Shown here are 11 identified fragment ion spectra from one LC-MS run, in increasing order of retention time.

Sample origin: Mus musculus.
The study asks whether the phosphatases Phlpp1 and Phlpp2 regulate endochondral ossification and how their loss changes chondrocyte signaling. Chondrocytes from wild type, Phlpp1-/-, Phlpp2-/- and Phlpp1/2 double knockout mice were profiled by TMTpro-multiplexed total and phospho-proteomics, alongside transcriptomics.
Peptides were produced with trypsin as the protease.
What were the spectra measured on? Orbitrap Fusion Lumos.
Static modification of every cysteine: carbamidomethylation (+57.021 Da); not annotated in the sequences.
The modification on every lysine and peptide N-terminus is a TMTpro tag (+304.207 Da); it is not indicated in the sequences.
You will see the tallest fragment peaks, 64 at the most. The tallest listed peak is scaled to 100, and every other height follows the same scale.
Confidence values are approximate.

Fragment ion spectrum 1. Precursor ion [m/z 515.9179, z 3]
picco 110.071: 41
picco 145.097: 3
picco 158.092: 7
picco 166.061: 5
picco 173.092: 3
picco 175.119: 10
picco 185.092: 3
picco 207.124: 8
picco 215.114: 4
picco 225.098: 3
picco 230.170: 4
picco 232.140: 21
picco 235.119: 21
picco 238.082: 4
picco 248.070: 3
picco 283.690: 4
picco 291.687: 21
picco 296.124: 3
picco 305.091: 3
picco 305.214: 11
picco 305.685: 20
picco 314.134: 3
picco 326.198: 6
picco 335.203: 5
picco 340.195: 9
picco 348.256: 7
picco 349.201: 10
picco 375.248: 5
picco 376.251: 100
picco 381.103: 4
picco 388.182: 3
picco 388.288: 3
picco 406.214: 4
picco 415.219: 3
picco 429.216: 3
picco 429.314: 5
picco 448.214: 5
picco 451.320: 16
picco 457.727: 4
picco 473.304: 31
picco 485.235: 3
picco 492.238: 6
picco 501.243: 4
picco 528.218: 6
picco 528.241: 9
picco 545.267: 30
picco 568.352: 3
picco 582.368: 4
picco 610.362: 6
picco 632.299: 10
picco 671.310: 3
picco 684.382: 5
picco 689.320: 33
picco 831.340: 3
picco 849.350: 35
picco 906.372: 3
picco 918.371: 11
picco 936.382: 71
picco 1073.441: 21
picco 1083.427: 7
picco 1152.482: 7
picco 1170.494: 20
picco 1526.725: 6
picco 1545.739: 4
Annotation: y1 +R at 175.119, y2 +G at 232.140, y4 +SE at 448.214, y5 +P at 545.267, y6 +S at 632.299, y7 +G at 689.320, y8 +C at 849.350, y9 +S at 936.382, y10 +H at 1073.441, y11 +P at 1170.494, b1 +A at 376.251, b2 +P at 473.304, b3 +H at 610.362, b3 2+ at 305.685, b4 2+ +S at 349.201, b5 2+ +C at 429.216, b6 2+ +G at 457.727, b7 2+ +S at 501.243, y1-NH3 at 158.092, y2-NH3 at 215.114, y5-NH3 at 528.241, y7-H2O at 671.310, y8-H2O at 831.340, y9-H2O at 918.371, y10-H2O 2+ at 528.218, y11-H2O at 1152.482, b4-H2O 2+ at 340.195, b7-H2O 2+ at 492.238, a1 at 348.256, a3 at 582.368, parent at 1545.739, internal SP at 185.092, internal PH-CO at 207.124, internal HS at 225.098, internal PH at 235.119, internal SC at 248.070, internal PSE-H2O at 296.124, internal SCG at 305.091, internal PSE at 314.134, imm H at 110.071, cleaved tag at 305.214
Shortlist:
* APHSCGSPSEGR (0.99)
Molecular formula: C56[13C]7H101N19[15N]2O22S
Explained intensity: 83%
Measured neutral mass: 1544.732 Da
Residues the ladder does not order: S9-E10

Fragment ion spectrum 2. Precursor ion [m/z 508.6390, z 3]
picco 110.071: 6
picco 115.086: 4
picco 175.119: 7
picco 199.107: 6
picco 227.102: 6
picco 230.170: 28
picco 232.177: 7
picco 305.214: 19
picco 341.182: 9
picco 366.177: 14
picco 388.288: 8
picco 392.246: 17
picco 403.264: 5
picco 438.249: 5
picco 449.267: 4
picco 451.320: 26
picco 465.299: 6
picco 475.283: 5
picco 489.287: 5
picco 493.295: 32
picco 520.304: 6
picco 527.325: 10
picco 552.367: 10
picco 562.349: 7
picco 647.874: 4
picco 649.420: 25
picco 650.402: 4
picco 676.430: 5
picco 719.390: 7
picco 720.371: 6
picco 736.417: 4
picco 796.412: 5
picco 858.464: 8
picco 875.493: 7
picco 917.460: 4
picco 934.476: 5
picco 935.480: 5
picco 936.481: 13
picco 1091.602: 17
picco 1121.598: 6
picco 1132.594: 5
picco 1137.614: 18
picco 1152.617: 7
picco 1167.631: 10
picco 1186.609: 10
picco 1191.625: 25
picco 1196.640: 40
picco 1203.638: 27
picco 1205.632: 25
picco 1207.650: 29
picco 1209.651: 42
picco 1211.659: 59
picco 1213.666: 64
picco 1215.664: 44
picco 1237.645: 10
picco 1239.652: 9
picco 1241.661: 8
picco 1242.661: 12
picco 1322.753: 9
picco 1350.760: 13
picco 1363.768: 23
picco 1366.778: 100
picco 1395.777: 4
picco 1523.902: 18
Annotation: y1 +K at 451.320, y2 +T at 552.367, y3 +P at 649.420, y4 2+ +R at 403.264, b1 +S at 392.246, b2 +T at 493.295, b4 +PE at 719.390, b5 +R at 875.493, b5 2+ at 438.249, b2-H2O at 475.283, b5-NH3 at 858.464, a2 at 465.299, a3 at 562.349, parent at 1523.902, cleaved tag at 305.214
Shortlist:
* STPERPTK (0.99)
Molecular formula: C54[13C]14H116N14[15N]4O20
Explained intensity: 20%
Measured neutral mass: 1522.895 Da
Residues the ladder does not order: P3-E4

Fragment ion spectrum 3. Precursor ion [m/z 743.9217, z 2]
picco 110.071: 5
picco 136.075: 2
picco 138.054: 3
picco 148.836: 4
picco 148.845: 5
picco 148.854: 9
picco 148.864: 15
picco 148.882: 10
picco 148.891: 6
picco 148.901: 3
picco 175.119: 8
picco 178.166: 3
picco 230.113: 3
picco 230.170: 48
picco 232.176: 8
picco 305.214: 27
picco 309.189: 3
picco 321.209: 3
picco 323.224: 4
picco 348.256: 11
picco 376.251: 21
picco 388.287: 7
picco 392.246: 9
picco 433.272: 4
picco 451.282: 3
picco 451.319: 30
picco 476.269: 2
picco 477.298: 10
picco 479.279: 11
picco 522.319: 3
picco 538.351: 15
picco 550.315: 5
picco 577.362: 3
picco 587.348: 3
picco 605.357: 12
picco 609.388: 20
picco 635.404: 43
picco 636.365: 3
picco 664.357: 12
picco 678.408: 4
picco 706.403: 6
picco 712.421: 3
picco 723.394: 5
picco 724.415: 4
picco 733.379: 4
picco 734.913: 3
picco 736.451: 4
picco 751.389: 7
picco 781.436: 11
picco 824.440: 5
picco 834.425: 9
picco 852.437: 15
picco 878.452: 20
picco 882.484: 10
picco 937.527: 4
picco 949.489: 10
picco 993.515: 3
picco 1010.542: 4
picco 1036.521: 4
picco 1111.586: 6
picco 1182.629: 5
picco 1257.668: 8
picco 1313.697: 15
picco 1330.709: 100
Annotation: y1 +K at 451.319, y2 +S at 538.351, y3 +A at 609.388, y4 +D at 724.415, y5 +G at 781.436, y6 +T at 882.484, y7 +Q at 1010.542, y8 +T at 1111.586, b1 +A at 376.251, b2 +T at 477.298, b3 +Q at 605.357, b4 +T at 706.403, b6 +GD at 878.452, b7 +A at 949.489, b8 +S at 1036.521, y7-NH3 at 993.515, b3-H2O at 587.348, a1 at 348.256, a3 at 577.362, a4 at 678.408, parent-H2O 2+ at 734.913, cleaved tag at 305.214
Shortlist:
* ATQTGDASK (0.99)
Molecular formula: C50[13C]14H109N13[15N]4O22
Explained intensity: 35%
Measured neutral mass: 1485.829 Da
Residues the ladder does not order: none

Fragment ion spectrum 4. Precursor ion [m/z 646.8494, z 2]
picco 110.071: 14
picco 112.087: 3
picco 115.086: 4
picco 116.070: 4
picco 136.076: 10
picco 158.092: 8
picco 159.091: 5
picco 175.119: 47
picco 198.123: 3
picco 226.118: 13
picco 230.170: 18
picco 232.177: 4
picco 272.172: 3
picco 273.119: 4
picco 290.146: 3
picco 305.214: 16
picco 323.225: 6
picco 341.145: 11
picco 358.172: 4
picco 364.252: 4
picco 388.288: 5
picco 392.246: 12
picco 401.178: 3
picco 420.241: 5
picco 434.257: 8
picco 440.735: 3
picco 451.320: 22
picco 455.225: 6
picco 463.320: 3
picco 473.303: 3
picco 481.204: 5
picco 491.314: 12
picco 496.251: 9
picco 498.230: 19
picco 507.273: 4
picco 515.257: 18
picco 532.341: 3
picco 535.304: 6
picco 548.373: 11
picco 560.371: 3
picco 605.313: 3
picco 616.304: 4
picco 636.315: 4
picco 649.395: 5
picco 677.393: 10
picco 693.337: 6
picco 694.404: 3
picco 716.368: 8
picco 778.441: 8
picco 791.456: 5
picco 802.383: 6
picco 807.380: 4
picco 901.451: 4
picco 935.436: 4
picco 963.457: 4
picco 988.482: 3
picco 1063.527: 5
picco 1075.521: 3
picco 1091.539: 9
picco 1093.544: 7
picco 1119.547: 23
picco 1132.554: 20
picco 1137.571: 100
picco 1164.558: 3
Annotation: y1 +R at 175.119, y2 +D at 290.146, y4 +PQ at 515.257, y5 +T at 616.304, y6 +W at 802.383, y7 +V at 901.451, b1 +S at 392.246, b2 +V at 491.314, b3 +W at 677.393, b4 +T at 778.441, y1-NH3 at 158.092, y2-NH3 at 273.119, y3-NH3 at 401.178, y4-NH3 at 498.230, b2-H2O at 473.303, a1 at 364.252, a2 at 463.320, a3 at 649.395, internal PQD at 341.145, imm R-NH3 at 112.087, imm W at 159.091, cleaved tag at 305.214
Shortlist:
* SVWTPQDR (0.99)
Molecular formula: C51[13C]7H90N14[15N]2O17
Explained intensity: 35%
Measured neutral mass: 1291.684 Da
Residues the ladder does not order: P5-Q6

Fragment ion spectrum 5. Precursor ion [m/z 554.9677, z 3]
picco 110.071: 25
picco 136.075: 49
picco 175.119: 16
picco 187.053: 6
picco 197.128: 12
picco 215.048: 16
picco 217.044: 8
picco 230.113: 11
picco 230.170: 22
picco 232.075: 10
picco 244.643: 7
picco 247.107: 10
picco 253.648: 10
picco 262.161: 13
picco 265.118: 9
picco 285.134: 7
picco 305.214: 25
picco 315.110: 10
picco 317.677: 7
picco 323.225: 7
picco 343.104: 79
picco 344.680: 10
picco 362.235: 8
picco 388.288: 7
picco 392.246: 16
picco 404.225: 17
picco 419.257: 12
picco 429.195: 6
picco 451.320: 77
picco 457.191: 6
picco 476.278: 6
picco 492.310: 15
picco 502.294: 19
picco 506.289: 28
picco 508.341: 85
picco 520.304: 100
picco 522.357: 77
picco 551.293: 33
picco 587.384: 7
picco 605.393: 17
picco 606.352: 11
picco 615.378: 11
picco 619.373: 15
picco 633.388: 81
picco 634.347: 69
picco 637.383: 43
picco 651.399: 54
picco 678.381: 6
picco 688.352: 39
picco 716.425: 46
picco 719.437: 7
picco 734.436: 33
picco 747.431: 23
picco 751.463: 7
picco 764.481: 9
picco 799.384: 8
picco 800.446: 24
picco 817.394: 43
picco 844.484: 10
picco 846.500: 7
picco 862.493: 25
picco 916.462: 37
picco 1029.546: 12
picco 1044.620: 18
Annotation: y1 +R at 175.119, y3 +TQ at 404.225, y4 +F at 551.293, y5 +H at 688.352, y5 2+ at 344.680, y6 +E at 817.394, y7 +V at 916.462, y8 +L at 1029.546, b1 +S at 392.246, b2 +N at 506.289, b3 +Q at 634.347, b4 +L at 747.431, b5 +V at 846.500, y6-H2O at 799.384, a3 at 606.352, a4 at 719.437, imm H at 110.071, cleaved tag at 305.214
Shortlist:
* SNQLVEHFTQR (0.99)
Molecular formula: C66[13C]7H116N20[15N]2O22
Explained intensity: 28%
Measured neutral mass: 1661.881 Da
Residues the ladder does not order: T9-Q10

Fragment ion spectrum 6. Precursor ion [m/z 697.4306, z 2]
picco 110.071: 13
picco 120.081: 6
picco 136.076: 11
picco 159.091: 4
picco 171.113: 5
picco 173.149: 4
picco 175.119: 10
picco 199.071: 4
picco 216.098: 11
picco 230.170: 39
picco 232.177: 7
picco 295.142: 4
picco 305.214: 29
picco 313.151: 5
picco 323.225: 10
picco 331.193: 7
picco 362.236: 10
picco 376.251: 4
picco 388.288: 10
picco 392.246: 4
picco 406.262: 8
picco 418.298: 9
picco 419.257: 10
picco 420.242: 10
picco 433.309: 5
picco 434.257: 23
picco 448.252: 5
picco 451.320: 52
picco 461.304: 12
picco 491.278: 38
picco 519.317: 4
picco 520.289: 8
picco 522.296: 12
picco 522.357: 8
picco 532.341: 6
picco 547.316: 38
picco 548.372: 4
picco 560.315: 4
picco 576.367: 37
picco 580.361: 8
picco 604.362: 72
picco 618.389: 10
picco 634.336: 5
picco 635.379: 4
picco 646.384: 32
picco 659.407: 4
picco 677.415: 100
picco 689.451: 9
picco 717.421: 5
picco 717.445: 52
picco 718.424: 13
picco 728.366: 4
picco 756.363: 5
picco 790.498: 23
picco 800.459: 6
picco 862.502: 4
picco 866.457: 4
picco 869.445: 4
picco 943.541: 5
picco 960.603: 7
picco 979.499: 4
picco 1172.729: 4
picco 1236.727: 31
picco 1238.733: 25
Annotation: y1 +K at 451.320, y2 +E at 580.361, y3 +P at 677.415, y4 +L at 790.498, y6 +GI at 960.603, b1 +E at 434.257, b2 +G at 491.278, b3 +I at 604.362, b4 +L at 717.445, b6 +PE at 943.541, y1-H2O at 433.309, y3-H2O at 659.407, a1 at 406.262, a3 at 576.367, a4 at 689.451, internal GI at 171.113, cleaved tag at 305.214
Shortlist:
* EGILPEK (0.99)
Molecular formula: C51[13C]14H110N10[15N]4O18
Explained intensity: 51%
Measured neutral mass: 1392.847 Da
Residues the ladder does not order: none

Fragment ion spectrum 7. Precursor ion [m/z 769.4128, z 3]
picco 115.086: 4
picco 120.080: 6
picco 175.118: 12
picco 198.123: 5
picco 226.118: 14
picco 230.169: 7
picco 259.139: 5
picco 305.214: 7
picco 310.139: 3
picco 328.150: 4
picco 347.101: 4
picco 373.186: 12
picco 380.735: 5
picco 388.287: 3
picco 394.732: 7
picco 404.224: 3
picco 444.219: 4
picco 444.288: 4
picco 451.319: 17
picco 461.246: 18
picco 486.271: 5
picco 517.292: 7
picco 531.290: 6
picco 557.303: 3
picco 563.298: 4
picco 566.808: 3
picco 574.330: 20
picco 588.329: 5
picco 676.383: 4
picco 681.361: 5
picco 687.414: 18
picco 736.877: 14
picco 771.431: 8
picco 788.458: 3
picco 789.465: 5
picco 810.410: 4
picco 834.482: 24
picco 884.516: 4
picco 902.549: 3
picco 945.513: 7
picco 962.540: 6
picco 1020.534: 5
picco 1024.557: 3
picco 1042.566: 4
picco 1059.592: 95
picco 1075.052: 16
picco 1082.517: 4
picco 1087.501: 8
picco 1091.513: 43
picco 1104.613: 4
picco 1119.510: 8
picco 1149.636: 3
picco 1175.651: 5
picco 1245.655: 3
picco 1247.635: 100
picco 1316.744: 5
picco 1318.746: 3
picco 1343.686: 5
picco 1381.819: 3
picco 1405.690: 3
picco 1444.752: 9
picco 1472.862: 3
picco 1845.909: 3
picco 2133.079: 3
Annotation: y1 +R at 175.118, y4 +GAT at 404.224, y5 +G at 461.246, y6 +I at 574.330, y7 +I at 687.414, y8 +F at 834.482, y9 +Q at 962.540, y10 +P at 1059.592, y12 +AD at 1245.655, y13 +C at 1405.690, y17 at 1845.909, b4 at 788.458, b4 2+ at 394.732, b6 2+ +IC at 531.290, b7 2+ +A at 566.808, b8 +D at 1247.635, b10 2+ +PQ at 736.877, b11 2+ +F at 810.410, y2-NH3 at 259.139, y5-NH3 at 444.219, y6-NH3 at 557.303, y9-NH3 at 945.513, y10-NH3 at 1042.566, b4-NH3 at 771.431, b5-NH3 at 884.516, internal PQ-CO at 198.123, internal PQ at 226.118, internal PTE-H2O at 310.139, internal PTE at 328.150, internal CAD at 347.101, internal PQF at 373.186, internal PQFI at 486.271, imm F at 120.080, cleaved tag at 305.214
Shortlist:
* RPTEICADPQFIIGGATR (0.99)
Molecular formula: C94[13C]7H165N27[15N]2O30S
Explained intensity: 68%
Measured neutral mass: 2305.217 Da
Residues the ladder does not order: P2-E4, G15-T17

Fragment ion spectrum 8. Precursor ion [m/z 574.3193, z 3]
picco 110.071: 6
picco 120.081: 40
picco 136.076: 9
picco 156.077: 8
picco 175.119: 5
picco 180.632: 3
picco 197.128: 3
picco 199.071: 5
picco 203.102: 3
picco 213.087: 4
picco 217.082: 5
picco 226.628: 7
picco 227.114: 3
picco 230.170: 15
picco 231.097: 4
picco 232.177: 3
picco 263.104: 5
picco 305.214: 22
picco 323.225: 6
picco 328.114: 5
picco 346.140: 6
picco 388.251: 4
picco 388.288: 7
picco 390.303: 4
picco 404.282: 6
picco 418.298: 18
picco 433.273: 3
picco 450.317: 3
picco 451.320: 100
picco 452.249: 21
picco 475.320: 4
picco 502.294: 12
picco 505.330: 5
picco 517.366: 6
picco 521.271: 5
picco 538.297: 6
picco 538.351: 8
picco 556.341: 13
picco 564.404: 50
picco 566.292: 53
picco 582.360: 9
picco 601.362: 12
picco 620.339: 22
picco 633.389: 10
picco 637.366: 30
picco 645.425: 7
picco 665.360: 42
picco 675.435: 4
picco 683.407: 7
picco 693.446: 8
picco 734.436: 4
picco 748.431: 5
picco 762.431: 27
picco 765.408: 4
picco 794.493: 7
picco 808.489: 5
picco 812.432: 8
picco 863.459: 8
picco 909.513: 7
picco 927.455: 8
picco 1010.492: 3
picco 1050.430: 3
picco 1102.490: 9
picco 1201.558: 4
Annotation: y1 +K at 451.320, y2 +L at 564.404, y3 +E at 693.446, y4 +T at 794.493, y5 +D at 909.513, b1 +M(+15.99) at 452.249, b2 +N at 566.292, b3 +V at 665.360, b4 +F at 812.432, b5 +D at 927.455, y3-H2O at 675.435, b2-CH4SO at 502.294, b3-CH4SO at 601.362, b4-CH4SO at 748.431, b5-CH4SO at 863.459, b6-H2O at 1010.492, a2 at 538.297, a3 at 637.366, internal DT-H2O at 199.071, internal TE-CO at 203.102, internal TE-H2O at 213.087, internal DT at 217.082, internal TE at 231.097, internal FD at 263.104, imm F at 120.081, cleaved tag at 305.214
Shortlist:
* M(+15.99)NVFDTELK (0.99)
Molecular formula: C64[13C]14H127N13[15N]4O23S
Explained intensity: 63%
Measured neutral mass: 1719.936 Da
Residues the ladder does not order: none

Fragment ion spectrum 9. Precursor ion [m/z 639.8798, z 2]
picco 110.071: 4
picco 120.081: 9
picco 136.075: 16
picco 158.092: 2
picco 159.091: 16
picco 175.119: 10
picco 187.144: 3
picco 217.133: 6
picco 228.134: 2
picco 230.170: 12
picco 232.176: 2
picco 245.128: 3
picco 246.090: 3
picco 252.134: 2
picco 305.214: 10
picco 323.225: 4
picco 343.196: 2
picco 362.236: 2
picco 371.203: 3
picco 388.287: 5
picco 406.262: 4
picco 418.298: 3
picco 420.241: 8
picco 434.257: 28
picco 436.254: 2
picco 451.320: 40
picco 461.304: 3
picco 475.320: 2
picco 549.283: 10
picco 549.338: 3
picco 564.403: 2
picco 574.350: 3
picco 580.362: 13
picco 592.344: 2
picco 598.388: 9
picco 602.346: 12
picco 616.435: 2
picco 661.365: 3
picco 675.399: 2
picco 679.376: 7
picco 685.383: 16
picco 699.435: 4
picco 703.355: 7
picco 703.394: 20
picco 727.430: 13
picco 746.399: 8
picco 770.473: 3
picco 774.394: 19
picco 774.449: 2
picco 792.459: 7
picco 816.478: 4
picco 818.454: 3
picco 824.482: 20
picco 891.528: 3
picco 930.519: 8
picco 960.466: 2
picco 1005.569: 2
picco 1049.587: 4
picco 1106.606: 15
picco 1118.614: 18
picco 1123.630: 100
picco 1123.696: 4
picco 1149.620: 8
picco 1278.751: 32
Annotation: y1 +R at 175.119, y7 at 818.454, b1 +G at 362.236, b2 +V at 461.304, b3 +M at 592.344, b4 +S at 679.376, b5 +L at 792.459, b6 +V at 891.528, b7 +N at 1005.569, y1-NH3 at 158.092, y3-NH3 at 371.203, b4-H2O at 661.365, b5-H2O at 774.449, parent at 1278.751, cleaved tag at 305.214
Shortlist:
* GVMSLVNVR (0.90)
Molecular formula: C49[13C]7H100N14[15N]2O15S
Explained intensity: 15%
Measured neutral mass: 1277.745 Da
Residues the ladder does not order: none
Likely co-fragmented peptide: EPATINYPFEK [z=3] - y1 at 451.320, y2 at 580.362, b3 at 602.346, b4 at 703.394, y3 at 727.430, b5 at 816.478, y4 at 824.482, b6 at 930.519

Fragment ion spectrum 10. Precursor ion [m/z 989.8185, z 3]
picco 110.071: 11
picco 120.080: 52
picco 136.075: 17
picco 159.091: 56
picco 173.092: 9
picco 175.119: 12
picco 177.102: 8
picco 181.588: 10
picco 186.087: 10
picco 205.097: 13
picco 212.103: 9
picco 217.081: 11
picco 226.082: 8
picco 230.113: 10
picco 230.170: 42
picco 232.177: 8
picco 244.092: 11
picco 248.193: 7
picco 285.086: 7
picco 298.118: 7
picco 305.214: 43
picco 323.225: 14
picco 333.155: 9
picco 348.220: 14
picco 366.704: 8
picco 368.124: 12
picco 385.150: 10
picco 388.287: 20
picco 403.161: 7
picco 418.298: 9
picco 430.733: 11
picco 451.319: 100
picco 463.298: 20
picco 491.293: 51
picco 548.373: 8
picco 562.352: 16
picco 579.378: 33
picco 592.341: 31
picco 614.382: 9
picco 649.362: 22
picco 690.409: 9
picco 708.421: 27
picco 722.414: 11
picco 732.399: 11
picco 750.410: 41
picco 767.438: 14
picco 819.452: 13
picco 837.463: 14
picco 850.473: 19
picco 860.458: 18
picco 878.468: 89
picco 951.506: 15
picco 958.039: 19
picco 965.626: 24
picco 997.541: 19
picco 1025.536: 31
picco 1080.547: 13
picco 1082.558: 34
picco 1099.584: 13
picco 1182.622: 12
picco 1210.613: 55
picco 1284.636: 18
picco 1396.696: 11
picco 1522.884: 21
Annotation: y1 +K at 451.319, y2 +Q at 579.378, y3 +E at 708.421, y4 +E at 837.463, y5 +N at 951.506, y6 +E at 1080.547, y8 +GF at 1284.636, b1 +W at 491.293, b2 +T at 592.341, b3 +G at 649.362, b4 +T at 750.410, b5 +Q at 878.468, b6 +F at 1025.536, b7 +G at 1082.558, b8 +Q at 1210.613, b9 +W at 1396.696, y2-NH3 at 562.352, y3-H2O at 690.409, y4-H2O at 819.452, b4-H2O at 732.399, b5-H2O at 860.458, a1 at 463.298, a4 at 722.414, a5 at 850.473, a6 at 997.541, a8 at 1182.622, internal TA at 173.092, internal FG-CO at 177.102, internal GQ at 186.087, internal FG at 205.097, internal TQ-H2O at 212.103, internal DT at 217.081, internal EN-H2O at 226.082, internal TQ at 230.113, internal EN at 244.092, internal QFG at 333.155, internal WDT-H2O at 385.150, internal WDT at 403.161, imm F at 120.080, imm W at 159.091, cleaved tag at 305.214
Shortlist:
* WTGTQFGQWDTAGFENEEQK (0.99)
Molecular formula: C121[13C]14H193N29[15N]4O42
Explained intensity: 76%
Measured neutral mass: 2966.434 Da
Residues the ladder does not order: D10-A12, G13-F14

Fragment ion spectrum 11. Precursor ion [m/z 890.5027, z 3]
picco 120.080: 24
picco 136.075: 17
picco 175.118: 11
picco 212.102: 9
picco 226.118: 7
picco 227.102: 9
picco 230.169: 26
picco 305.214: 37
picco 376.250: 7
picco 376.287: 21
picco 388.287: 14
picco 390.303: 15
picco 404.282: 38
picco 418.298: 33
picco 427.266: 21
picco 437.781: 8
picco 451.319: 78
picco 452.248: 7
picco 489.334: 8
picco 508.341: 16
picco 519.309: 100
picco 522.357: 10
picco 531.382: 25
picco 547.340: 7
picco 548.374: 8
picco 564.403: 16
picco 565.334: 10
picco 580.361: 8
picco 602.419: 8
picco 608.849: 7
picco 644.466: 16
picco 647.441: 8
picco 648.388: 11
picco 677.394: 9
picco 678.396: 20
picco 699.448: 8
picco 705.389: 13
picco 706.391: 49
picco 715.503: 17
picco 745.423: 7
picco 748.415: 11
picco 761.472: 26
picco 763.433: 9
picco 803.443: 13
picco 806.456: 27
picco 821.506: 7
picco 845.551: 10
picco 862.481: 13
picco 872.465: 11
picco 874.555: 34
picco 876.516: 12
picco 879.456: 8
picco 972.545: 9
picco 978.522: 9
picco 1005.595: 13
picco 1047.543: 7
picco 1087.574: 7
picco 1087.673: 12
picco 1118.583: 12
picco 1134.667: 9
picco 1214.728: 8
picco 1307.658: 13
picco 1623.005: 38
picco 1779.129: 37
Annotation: y1 +K at 451.319, y2 +E at 580.361, y4 +PE at 806.456, b2 +EI at 547.340, b3 +T at 648.388, b4 +L at 761.472, b5 +L at 874.555, b6 +M at 1005.595, cleaved tag at 305.214
Shortlist:
* EITLLMQTLNTLSTPEEK (0.85)
Molecular formula: C105[13C]14H203N23[15N]4O38S
Explained intensity: 22%
Measured neutral mass: 2668.486 Da
Residues the ladder does not order: E1-I2, Q7-T14, P15-E16